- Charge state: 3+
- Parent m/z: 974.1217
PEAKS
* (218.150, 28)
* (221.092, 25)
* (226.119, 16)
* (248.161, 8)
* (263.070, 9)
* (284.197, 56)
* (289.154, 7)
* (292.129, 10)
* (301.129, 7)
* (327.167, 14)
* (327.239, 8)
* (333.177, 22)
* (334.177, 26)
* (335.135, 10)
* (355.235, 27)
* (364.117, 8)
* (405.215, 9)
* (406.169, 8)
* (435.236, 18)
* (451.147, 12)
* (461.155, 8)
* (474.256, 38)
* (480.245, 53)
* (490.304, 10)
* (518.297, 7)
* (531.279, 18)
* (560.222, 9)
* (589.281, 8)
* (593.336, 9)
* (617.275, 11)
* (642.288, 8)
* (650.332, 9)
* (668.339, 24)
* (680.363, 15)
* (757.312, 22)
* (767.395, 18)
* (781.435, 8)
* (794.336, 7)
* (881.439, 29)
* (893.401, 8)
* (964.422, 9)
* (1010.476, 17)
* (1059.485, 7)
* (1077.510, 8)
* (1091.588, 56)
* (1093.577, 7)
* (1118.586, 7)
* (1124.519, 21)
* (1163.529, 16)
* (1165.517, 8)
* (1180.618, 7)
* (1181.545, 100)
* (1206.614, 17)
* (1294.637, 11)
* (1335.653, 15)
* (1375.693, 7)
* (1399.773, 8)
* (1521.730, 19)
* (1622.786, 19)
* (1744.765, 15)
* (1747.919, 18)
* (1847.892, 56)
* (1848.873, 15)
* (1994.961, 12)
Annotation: 218.150 y2 | 333.177 y3 | 480.245 y4 | 593.336 y5 | 680.363 y6 | 767.395 y7 | 881.439 y8 | 1010.476 y9 | 1124.519 y10 | 1181.545 y11 | 1294.637 y12 | 1744.765 y16 | 284.197 b3 | 355.235 b4 | 518.297 b5 | 1077.510 b10 | 1163.529 y11-H2O | 327.239 a4 | 490.304 a5 | 263.070 internal DM[Oxidation] | 364.117 internal TDM[Oxidation] | 451.147 internal STDM[Oxidation] | 461.155 internal TEDD
Candidate: GILAYTEDDVVSTDM[Oxidation]IGNENSSIFDAK (99%)
Modifications: oxidation on M15
Monoisotopic mass: 2919.3332 Da
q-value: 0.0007
From protein: Glyceraldehyde-3-phosphate dehydrogenase (BJF96_g223, A0A2J8EG89)
Position in protein: 272-298
Organism: Verticillium dahliae
Order not shown by the fragments: G1-L3, T6-V10, S12-M15, A26-K27

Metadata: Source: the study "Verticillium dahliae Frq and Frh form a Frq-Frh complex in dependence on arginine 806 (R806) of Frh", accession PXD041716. Sample organism: Verticillium dahliae JR2. Conditions of this sample: strain: JR2; material: mycelium; medium: simulated xylem medium; time: 2 days; extract: GFP pull-down eluate. The peptides come from proteins digested with trypsin. These spectra were measured on Q Exactive HF. Processing: isotope clusters collapsed and converted to charge 1; other peaks left as measured.